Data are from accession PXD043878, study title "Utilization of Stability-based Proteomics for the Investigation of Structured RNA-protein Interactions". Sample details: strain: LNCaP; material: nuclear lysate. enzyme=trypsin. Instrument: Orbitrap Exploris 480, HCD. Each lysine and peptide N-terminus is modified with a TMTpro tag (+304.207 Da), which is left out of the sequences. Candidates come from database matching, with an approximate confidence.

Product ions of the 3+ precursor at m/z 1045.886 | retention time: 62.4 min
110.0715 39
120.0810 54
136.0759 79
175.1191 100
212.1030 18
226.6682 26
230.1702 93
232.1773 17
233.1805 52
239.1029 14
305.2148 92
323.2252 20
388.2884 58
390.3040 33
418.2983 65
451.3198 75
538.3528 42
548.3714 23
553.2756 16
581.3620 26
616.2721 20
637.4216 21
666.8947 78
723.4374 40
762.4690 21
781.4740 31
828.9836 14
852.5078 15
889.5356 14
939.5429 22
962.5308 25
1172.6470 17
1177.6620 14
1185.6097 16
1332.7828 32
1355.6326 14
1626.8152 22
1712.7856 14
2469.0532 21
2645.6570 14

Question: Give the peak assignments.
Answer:
- 451.32: y1
- 538.35: y2
- 637.42: y3
- 781.47: y5
- 852.51: y6
- 939.54: y7
- 1185.61: y9
- 418.30: b1
- 581.36: b2
- 1332.78: b6
- 666.89: b6^2
- 723.44: b7^2
- 828.98: b9^2
- 1626.82: y13-64
- 390.30: a1
- 212.10: PN internal
- 120.08: immonium F
- 136.08: immonium Y
- 305.21: tag ion

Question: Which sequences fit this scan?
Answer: IYFGKDIPNM(ox)FMDSAGSVSK
Chance of being right: 0.90
Alternatives: IYFGKDIPNMFM(ox)DSAGSVSK (prob. 0.05)
Too few site-determining ions to place the modification firmly.

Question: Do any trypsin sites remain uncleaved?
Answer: Missed sites: 1, after K5.

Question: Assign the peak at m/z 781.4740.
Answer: The peak at m/z 781.4740 is the ion y5, which here means the last 5 residues (GSVSK), charge 1+.

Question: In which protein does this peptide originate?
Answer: Erlin-2 (ERLIN2, O94905), residues 295 to 314.